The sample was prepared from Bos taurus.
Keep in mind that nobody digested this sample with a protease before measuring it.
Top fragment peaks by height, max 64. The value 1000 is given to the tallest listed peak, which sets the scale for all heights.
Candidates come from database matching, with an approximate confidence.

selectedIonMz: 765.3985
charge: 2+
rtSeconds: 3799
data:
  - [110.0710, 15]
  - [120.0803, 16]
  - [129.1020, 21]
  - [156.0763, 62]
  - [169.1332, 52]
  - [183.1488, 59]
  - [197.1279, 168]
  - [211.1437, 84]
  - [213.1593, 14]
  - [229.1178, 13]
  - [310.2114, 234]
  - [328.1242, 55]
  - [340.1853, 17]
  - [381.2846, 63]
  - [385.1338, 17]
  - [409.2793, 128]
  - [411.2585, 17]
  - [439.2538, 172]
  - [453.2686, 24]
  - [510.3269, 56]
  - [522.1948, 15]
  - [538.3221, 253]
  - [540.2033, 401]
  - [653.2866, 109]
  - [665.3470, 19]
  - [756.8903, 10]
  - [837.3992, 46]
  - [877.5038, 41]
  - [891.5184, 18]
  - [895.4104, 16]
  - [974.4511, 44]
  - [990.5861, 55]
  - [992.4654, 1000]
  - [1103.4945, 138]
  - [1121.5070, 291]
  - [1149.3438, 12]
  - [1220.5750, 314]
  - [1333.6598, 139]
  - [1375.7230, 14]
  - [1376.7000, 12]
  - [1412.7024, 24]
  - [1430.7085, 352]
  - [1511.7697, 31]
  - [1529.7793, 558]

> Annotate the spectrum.
156.08 (y1 +H), 328.12 (y3 +GD), 540.20 (y5 +PD), 653.29 (y6 +L), 895.41 (y8 +EI), 992.47 (y9 +P), 1121.51 (y10 +E), 1220.58 (y11 +V), 1333.66 (y12 +I), 1430.71 (y13 +P), 197.13 (b2 +VP), 310.21 (b3 +I), 409.28 (b4 +V), 538.32 (b5 +E), 877.50 (b8 +PEI), 990.59 (b9 +L), 522.19 (y5-H2O), 974.45 (y9-H2O), 1103.49 (y10-H2O), 1412.70 (y13-H2O), 169.13 (a2), 381.28 (a4), 510.33 (a5), 1529.78 (prec), 183.15 (int(PI-CO)), 211.14 (int(PI)), 213.16 (int(IV)), 229.12 (int(VE)), 340.19 (int(PEI)), 385.13 (int(PDGD)), 439.25 (int(PIVE)), 453.27 (int(PEIL)), 665.35 (int(PIVEPE)), 110.07 (H immonium)

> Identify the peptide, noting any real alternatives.
VPIVEPEILPDGDH
Confidence: almost certain

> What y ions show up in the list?
y1, y3, y5, y6, y8, y9, y10, y11, y12 and y13.

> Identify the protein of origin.
Fructose-bisphosphate aldolase (ALDOC, A0A3S5ZPB0), residues 330 to 343 (shared; other genes: 1).

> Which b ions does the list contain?
b2, b3, b4, b5, b8 and b9.

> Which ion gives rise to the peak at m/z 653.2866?
The peak at m/z 653.2866 is y6: the last 6 residues (LPDGDH), charge 1+.